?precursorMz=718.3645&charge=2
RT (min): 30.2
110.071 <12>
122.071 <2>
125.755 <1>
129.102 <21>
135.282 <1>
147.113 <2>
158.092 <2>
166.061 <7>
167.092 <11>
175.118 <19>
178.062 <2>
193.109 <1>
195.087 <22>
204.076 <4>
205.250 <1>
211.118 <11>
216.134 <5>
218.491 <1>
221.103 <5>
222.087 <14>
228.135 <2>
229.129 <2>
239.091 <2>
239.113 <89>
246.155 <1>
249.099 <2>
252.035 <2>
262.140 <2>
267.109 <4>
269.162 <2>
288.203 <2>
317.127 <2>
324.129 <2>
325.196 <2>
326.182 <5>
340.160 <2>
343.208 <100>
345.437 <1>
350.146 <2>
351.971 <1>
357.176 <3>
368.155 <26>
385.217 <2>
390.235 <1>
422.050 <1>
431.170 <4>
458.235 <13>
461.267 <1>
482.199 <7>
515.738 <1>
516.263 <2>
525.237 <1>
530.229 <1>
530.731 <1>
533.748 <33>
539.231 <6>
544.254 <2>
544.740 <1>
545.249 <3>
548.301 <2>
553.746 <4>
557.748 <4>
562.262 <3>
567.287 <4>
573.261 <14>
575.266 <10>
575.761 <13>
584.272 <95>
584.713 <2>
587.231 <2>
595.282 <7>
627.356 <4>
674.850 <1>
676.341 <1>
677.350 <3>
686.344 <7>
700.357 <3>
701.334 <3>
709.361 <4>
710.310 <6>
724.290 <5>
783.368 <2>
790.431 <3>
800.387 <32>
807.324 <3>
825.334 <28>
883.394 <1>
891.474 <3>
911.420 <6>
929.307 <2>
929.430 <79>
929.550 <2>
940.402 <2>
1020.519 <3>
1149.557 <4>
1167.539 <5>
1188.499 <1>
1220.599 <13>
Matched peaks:
  129.102 y1-H2O
  1220.599 y11
  216.134 b2
  1149.557 y10
  709.361 precursor-H2O++
  545.249 b5
  1020.519 y9
  677.350 y6
  790.431 y7
  891.474 y8
  262.140 y2
  147.113 y1
  269.162 b3-H2O
  548.301 y5
  390.235 y3
  461.267 y4
  674.850 y12++
Ranked matches:
  SKAEETLESAKDK 90%
PTMs: none
Formula: C59H102N16O25

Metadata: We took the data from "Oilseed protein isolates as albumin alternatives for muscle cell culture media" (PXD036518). Recorded for this sample: organism: Brassica napus; material: rapeseed protein isolate; extract: alkaline extraction, acid precipitation, soluble at pH 7.2, ultrafiltration 3 kDa. For digestion, trypsin was used. MS/MS on Orbitrap Exploris 480, fragmentation by HCD.